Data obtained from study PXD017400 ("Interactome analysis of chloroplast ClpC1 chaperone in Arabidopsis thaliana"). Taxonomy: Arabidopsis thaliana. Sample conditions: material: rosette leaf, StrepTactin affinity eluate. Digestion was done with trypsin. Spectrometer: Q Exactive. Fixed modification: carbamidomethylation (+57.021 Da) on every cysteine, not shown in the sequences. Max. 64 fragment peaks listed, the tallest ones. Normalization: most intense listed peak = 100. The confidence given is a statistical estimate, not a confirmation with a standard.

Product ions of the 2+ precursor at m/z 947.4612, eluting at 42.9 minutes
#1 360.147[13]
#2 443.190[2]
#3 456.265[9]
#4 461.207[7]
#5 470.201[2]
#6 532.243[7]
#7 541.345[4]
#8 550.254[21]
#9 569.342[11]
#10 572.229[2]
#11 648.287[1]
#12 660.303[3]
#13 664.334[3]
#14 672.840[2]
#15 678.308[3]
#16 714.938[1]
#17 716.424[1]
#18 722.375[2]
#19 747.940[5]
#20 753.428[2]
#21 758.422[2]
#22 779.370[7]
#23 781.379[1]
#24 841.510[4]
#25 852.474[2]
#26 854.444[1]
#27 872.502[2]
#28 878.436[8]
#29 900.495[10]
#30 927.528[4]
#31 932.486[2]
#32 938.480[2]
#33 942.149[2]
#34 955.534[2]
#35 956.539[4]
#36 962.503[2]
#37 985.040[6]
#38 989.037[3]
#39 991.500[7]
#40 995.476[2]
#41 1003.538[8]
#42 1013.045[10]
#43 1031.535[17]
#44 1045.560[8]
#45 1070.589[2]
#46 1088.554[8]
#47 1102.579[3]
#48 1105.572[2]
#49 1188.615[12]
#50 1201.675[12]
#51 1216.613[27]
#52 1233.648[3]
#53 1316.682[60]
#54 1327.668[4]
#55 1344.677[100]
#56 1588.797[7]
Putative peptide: DALRLPSFMGQQPFDTA (confident, 99%)
PTMs: none
Molecular formula: C84H128N22O26S
Intensity explained: 70%
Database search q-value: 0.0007
Fragment matches: {"y5": 550.254, "y6": 678.308, "y15^2+": 854.444, "b5": 569.342, "b7": 753.428, "b8": 900.495, "b9": 1031.535, "b10": 1088.554, "b11": 1216.613, "b12": 1344.677, "b12^2+": 672.840, "b14": 1588.797, "y5-H2O": 532.243, "y6-H2O": 660.303, "b12-NH3": 1327.668, "b12-NH3^2+": 664.334, "a5": 541.345, "a8": 872.502, "a9": 1003.538, "a11": 1188.615, "a12": 1316.682, "internal PFDT": 461.207}